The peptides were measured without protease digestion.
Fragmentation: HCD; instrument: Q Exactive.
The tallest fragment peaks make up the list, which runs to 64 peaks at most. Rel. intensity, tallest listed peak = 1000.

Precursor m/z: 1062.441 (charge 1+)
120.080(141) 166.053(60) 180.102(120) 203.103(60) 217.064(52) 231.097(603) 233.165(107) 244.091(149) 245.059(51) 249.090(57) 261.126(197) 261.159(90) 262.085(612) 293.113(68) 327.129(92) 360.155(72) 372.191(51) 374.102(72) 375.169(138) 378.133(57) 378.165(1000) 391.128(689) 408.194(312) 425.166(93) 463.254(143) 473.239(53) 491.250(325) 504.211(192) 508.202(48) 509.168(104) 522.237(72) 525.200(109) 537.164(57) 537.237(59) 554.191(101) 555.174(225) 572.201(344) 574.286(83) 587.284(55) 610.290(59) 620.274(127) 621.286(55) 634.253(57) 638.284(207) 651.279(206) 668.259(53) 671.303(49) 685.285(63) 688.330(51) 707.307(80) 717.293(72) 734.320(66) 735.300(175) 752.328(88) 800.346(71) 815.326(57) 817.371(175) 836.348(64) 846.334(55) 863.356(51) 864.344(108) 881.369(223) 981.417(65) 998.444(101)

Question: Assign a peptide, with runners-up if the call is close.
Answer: TEFIM(ox)NEY
Probability correct: 0.99

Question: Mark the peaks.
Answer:
* 120.080 = immonium F
* 203.103 = a(2)
* 231.097 = b(2)
* 233.165 = FI-CO internal
* 244.091 = NE internal
* 261.126 = IM(ox) internal
* 261.159 = FI internal
* 262.085 = M(ox)N internal
* 293.113 = y(2)-H2O
* 375.169 = IM(ox)N internal
* 378.165 = b(3)
* 391.128 = M(ox)NE internal
* 408.194 = FIM(ox) internal
* 425.166 = y(3)
* 463.254 = a(4)
* 473.239 = b(4)-H2O
* 491.250 = b(4)
* 504.211 = IM(ox)NE internal
* 508.202 = y(4)-CH4SO
* 522.237 = FIM(ox)N internal
* 537.237 = EFIM(ox) internal
* 554.191 = y(4)-H2O
* 555.174 = y(4)-NH3
* 572.201 = y(4)
* 574.286 = b(5)-CH4SO
* 610.290 = a(5)
* 620.274 = b(5)-H2O
* 621.286 = y(5)-CH4SO
* 638.284 = b(5)
* 668.259 = y(5)-NH3
* 685.285 = y(5)
* 688.330 = b(6)-CH4SO
* 734.320 = b(6)-H2O
* 735.300 = b(6)-NH3
* 752.328 = b(6)
* 815.326 = y(6)-NH3
* 817.371 = b(7)-CH4SO
* 863.356 = b(7)-H2O
* 864.344 = b(7)-NH3
* 881.369 = b(7)
* 998.444 = prec-CH4SO

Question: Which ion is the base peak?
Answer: It is b(3) at m/z 378.165: the first 3 residues (TEF), charge 1+.